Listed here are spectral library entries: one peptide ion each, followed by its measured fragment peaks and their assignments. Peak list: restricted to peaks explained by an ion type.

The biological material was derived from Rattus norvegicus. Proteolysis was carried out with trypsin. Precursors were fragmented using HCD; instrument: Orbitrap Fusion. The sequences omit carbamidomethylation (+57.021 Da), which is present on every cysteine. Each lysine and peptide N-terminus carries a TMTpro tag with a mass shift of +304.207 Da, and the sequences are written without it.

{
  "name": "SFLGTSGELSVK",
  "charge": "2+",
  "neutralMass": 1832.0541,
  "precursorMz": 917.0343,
  "mz": [305.214,392.247,451.320,511.320,539.316,550.388,637.420,652.399,709.422,810.468,936.571,1083.564,1196.645],
  "intensity": [45,31,100,13,41,15,20,27,9,11,11,23,10],
  "assignment": ["cleaved tag","b1","y1","a2","b2","y2","y3","b3","b4","b5","y6","b8","b9"]
}
Estimated probability: 0.99

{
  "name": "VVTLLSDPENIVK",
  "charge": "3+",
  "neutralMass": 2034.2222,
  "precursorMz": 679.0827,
  "mz": [199.108,213.087,227.103,305.215,341.146,342.130,376.288,404.283,451.320,454.230,456.172,503.352,550.389,586.389,604.400,663.474,689.489,699.472,717.484,777.516,830.569,917.599,1032.628],
  "intensity": [23,6,39,24,53,10,13,46,81,10,5,32,100,27,41,9,5,18,45,6,14,6,24],
  "assignment": ["int PE-CO","int DP","int PE","cleaved tag","int PEN","int DPE","a1","b1","y1","int PENI","int DPEN","b2","y2","b3-H2O","b3","y3","a4","b4-H2O","b4","y4","b5","b6","b7"]
}
Estimated probability: 0.99

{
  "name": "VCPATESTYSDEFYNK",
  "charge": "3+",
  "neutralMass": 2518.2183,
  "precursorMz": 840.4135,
  "mz": [120.081,136.076,305.214,376.288,404.283,451.320,564.314,565.363,728.427,732.404,833.453,962.495],
  "intensity": [19,69,81,20,54,72,100,68,41,44,18,21],
  "assignment": ["immonium F","immonium Y","cleaved tag","a1","b1","y1","b2","y2","y3","b4","b5","b6"]
}
Estimated probability: 0.99

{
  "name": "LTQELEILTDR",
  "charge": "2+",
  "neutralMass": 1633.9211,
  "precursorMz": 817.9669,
  "mz": [158.092,175.119,215.139,230.114,243.134,273.119,305.214,359.155,374.167,390.303,391.193,418.298,472.239,504.278,519.346,617.362,647.404,776.447,859.488,889.532,988.532,1018.574,1131.656,1217.638],
  "intensity": [14,100,6,9,9,8,30,9,6,31,6,50,7,11,14,40,13,37,22,15,6,36,7,20],
  "assignment": ["y1-NH3","y1","int LT","int TQ","int EL","y2-NH3","cleaved tag","int TQE","y3-NH3","a1","y3","b1","int TQEL","y4","b2","y5","b3","b4","y7","b5","y8","b6","b7","y10"]
}
Estimated probability: 0.99

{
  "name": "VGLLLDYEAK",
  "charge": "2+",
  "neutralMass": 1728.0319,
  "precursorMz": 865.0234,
  "mz": [136.076,305.214,376.288,404.283,451.320,461.304,522.357,546.393,574.388,651.399,659.478,687.472,800.555,814.463,915.583,929.490,1042.573,1207.688],
  "intensity": [23,77,63,100,76,74,53,38,85,21,12,56,22,44,53,17,14,10],
  "assignment": ["immonium Y","cleaved tag","a1","b1","y1","b2","y2","a3","b3","y3","a4","b4","b5","y4","b6","y5","y6","b8"]
}
Estimated probability: 0.99

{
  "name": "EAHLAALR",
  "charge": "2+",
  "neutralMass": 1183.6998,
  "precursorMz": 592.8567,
  "mz": [158.092,175.119,305.214,322.189,378.222,393.224,413.741,430.277,434.257,449.259,505.294,543.362,614.358,642.353,680.420,751.457,755.443,826.474,897.512],
  "intensity": [22,100,15,23,19,19,33,22,39,14,44,13,15,61,15,73,12,23,11],
  "assignment": ["y1-NH3","y1","cleaved tag","int AHL","b4 2+","int AHLA","b5 2+","y4","b1","b6 2+","b2","y5","a3","b3","y6","y7","b4","b5","b6"]
}
Estimated probability: 0.99